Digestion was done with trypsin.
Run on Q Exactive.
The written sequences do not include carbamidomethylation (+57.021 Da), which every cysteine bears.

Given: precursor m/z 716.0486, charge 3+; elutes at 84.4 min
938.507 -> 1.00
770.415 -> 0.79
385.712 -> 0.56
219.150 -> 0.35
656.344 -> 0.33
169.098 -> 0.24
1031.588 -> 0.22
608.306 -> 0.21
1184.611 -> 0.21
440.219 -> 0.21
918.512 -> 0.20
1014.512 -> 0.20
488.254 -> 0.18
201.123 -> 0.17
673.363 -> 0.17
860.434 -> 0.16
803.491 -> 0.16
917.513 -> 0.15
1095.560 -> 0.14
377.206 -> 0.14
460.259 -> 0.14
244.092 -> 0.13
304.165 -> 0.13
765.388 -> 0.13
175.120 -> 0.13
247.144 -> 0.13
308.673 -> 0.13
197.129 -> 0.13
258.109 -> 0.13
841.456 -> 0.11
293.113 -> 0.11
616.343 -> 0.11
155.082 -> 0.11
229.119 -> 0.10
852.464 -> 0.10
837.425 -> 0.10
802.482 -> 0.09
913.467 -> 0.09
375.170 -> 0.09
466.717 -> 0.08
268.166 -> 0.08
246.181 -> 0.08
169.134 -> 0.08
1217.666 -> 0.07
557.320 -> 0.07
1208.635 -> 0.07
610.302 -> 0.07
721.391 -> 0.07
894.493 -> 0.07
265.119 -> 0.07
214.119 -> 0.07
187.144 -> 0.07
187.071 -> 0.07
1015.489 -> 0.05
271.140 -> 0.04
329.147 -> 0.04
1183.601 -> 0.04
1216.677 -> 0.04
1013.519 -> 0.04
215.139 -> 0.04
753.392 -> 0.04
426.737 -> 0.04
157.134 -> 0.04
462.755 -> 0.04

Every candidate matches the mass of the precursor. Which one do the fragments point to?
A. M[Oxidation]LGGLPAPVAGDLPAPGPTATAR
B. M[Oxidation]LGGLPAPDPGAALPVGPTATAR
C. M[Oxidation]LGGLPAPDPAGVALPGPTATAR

Choose A, M[Oxidation]LGGLPAPVAGDLPAPGPTATAR. In terms of matched b and y ions, the counts are 15 for A, 8 for B and 10 for C.

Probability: 99%
What each peak is:
internal PG 155.082
internal PA 169.098
y1 175.120
b2-CH4SO 197.129
internal DL-CO 201.123
internal DL 229.119
internal AGD 244.092
internal GLP 268.166
y6^2+ 308.673
b4 375.170
y8^2+ 385.712
a5 460.259
b5 488.254
y6 616.343
b7 656.344
y7 673.363
b8 753.392
y8 770.415
y9 841.456
b9 852.464
y10 938.507
b12 1095.560
b13 1208.635